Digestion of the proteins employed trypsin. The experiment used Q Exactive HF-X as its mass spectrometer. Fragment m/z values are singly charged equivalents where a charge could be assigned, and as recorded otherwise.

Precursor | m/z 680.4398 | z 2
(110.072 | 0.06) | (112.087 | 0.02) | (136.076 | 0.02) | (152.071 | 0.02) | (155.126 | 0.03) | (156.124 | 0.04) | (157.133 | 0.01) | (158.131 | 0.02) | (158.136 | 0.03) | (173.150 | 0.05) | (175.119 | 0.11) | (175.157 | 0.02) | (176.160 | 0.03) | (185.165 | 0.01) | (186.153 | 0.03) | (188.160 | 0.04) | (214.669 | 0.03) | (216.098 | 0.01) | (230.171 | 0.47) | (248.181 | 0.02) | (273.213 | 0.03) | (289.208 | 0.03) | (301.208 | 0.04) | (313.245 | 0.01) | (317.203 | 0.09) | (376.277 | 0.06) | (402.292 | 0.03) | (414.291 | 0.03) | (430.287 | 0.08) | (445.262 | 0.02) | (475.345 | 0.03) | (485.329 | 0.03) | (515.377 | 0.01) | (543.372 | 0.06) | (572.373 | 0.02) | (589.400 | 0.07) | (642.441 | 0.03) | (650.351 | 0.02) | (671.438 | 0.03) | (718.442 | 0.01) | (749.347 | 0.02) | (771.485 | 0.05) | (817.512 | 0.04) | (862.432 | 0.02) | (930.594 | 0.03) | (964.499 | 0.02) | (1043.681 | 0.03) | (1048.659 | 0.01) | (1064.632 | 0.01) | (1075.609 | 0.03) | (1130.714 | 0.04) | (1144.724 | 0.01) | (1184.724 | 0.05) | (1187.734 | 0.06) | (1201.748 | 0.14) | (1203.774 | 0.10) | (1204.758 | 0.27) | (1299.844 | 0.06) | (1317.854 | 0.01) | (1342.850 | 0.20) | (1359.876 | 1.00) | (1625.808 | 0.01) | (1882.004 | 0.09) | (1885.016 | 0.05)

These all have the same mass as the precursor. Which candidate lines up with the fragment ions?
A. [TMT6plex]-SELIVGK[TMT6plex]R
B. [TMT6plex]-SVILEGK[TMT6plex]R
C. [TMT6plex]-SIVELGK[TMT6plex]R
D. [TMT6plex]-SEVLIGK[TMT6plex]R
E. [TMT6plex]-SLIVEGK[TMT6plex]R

Option: E; peptide: [TMT6plex]-SLIVEGK[TMT6plex]R.

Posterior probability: 99%
Peak identities: {"175.119": "y1", "589.400": "y3", "718.442": "y4", "817.512": "y5", "930.594": "y6", "1043.681": "y7", "317.203": "b1", "430.287": "b2", "543.372": "b3", "642.441": "b4", "771.485": "b5", "572.373": "y3-NH3", "289.208": "a1", "402.292": "a2", "515.377": "a3", "671.438": "p-H2O++", "1359.876": "p", "112.087": "R-NH3 immonium", "230.171": "intact tag"}